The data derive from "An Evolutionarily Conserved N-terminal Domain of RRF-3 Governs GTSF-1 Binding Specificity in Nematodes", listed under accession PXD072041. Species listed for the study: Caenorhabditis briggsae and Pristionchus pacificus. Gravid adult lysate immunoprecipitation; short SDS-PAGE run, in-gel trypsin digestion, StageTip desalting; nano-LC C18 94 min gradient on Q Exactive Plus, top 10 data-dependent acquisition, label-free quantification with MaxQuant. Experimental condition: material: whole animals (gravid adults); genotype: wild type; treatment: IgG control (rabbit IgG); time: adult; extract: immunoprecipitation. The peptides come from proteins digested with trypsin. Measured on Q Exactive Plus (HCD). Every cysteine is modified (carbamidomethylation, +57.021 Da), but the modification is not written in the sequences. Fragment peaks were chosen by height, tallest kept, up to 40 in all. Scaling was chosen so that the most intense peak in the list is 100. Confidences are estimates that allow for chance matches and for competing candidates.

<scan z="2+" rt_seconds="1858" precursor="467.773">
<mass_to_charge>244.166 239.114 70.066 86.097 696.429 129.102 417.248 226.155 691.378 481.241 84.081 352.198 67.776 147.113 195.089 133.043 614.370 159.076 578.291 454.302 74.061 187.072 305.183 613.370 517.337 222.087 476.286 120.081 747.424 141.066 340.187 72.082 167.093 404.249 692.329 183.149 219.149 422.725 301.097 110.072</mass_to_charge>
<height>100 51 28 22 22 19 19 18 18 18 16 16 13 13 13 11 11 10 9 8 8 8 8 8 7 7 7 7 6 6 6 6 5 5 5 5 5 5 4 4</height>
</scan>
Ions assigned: 147.113 y1+; 244.166 y2+; 454.302 y4+; 696.429 y6+; 417.248 y7++; 239.114 b2+; 352.198 b3+; 481.241 b4+; 578.291 b5+; 691.378 b6+; 129.102 y1-H2O+; 226.155 y2-H2O+; 74.061 a1+; 340.187 IEP internal; 70.066 immonium P; 84.081 immonium K-NH3; 86.097 immonium L/I; 110.072 immonium H
Call: THIEPIPK
How sure: high, 99%
Other contenders: n/a
Modified residues: none
Chemical formula: C43H71N11O12
Theoretical neutral mass: 933.5284 Da
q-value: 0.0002
Neutral mass: 933.531 Da
Residues the ladder does not order: none
Probably mixed in: ADTEIVTGK (2+, m/z 467.25): 187.072 b2+; 305.183 y3+; 404.249 y4+; 517.337 y5+; 747.424 y7+